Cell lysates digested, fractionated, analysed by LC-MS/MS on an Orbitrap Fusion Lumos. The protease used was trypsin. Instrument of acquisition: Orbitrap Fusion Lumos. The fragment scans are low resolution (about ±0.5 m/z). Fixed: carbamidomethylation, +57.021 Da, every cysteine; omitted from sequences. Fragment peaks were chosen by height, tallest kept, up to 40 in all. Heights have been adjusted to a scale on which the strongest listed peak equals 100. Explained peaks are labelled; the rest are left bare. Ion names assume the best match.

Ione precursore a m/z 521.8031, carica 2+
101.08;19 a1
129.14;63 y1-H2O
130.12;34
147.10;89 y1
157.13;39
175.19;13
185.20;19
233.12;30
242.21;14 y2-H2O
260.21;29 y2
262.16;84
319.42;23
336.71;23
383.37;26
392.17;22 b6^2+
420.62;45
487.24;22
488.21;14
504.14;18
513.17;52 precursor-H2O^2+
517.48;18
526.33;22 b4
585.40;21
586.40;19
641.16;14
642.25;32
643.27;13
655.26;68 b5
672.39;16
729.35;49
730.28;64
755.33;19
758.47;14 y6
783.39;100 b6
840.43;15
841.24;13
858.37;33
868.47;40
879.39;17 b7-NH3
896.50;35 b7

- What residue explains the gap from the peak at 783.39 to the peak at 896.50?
  Gap: 113.11 | Match: leucine or isoleucine (L/I) | Residue mass: 113.08

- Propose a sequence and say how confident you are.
  QRLQEQLK 95%

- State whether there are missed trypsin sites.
  The chain stayed uncut after R2, which makes 1.